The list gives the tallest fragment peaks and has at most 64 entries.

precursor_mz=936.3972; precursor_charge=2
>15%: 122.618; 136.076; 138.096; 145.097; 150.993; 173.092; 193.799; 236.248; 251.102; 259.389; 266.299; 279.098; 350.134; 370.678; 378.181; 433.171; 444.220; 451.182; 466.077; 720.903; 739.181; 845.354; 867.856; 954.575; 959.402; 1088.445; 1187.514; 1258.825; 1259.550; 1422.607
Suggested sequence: TAYDYAVENNHTDC[Carbamidomethyl]AK, probability 90%
PTMs: carbamidomethylation on C14
Elemental formula: C78H114N22O30S
Calculated mass: 1870.7792 Da
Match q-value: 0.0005
Explained peaks:
- immonium Y, 136.076
- b2, 173.092
- a2, 145.097
- y9, 1088.445
- y10, 1187.514
- int YD, 279.098
- int AYD, 350.134
- b4, 451.182
- y7, 845.354
- b4-18, 433.171
- y3, 378.181
- y8, 959.402
- int YD-28, 251.102

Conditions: Digest: trypsin. Recorded on Orbitrap Fusion.